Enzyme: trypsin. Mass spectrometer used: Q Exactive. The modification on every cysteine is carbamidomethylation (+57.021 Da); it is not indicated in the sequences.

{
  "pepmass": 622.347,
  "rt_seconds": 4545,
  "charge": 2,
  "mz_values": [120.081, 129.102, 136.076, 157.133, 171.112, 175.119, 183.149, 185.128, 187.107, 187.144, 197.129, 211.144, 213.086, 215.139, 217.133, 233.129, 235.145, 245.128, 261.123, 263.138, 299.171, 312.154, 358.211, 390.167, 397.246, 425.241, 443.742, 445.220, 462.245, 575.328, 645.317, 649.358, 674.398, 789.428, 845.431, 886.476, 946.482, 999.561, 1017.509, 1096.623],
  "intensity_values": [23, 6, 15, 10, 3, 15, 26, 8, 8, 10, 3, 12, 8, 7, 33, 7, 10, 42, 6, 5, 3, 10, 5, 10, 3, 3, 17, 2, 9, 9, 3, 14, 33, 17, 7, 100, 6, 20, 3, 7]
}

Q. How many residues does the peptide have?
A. The peptide is 10 residues long.

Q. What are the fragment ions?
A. y1 +R = 175.119, y3 +WT = 462.245, y4 +I = 575.328, y5 +V = 674.398, y6 +D = 789.428, y7 +P = 886.476, y7^2 = 443.742, y8 +L = 999.561, y9 +P = 1096.623, b2 +FP = 245.128, b3 +L = 358.211, y3-17 = 445.220, a2 = 217.133, internal PL-28 = 183.149, internal PL = 211.144, internal PD = 213.086, internal PDV = 312.154, internal LPDV = 425.241, Imm-F = 120.081

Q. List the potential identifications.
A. FPLPDVIWTR
Confidence: high, 99%
Alternatives: none in contention

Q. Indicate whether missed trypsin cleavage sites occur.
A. None were missed.

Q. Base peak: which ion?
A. m/z 886.476 is identified as y7, representing the last 7 residues (PDVIWTR), charge 1+.

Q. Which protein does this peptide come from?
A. PGL/p-HBAD biosynthesis rhamnosyltransferase (Rv2962c, P9WN09), residues 173 to 182.

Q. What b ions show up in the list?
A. b2 and b3.